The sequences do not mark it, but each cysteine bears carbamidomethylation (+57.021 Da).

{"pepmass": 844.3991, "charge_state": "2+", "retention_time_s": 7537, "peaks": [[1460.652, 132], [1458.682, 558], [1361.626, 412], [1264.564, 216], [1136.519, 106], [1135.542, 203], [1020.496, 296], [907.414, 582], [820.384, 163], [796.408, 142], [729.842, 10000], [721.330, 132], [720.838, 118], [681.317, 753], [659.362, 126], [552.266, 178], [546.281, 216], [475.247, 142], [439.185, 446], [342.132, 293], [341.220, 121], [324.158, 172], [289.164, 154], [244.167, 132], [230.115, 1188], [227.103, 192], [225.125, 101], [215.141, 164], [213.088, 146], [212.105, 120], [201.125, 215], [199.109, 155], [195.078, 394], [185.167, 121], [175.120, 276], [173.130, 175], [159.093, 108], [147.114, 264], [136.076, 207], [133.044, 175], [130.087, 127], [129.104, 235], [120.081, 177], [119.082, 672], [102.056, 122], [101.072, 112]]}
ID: TQPPEDISCIAWN(+0.98)R, 99%
PTMs: deamidation on N13 | Mass error: +9.8 ppm | Share of listed intensity explained: 81% | Bond coverage: 7 of 13 | Source protein: Protein transport protein Sec31A (SEC31A, O94979) | Protein's organism: Homo sapiens | Residues whose order the peaks leave open: T1-Q2, E5-D6, C9-N13
Identified fragments:
ion	m/z
y1	175.120
y6	820.384
y7	907.414
y8	1020.496
y10	1264.564
y11	1361.626
y11++	681.317
y12	1458.682
y12++	729.842
b2	230.115
y12-H2O++	720.838
y12-NH3++	721.330
b2-H2O	212.105
b2-NH3	213.088
int IS-CO	173.130
int PE-CO	199.109
int IS	201.125
int PE	227.103
int PPE	324.158
int PED	342.132
int PPED	439.185
imm. Q	101.072
imm. E	102.056
imm. C(cam)	133.044
imm. W	159.093

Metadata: The material is from Homo sapiens. Conditions of this sample: method: Q Exactive, LC-MS/MS. Proteolysis: trypsin. Which fragmentation method? HCD.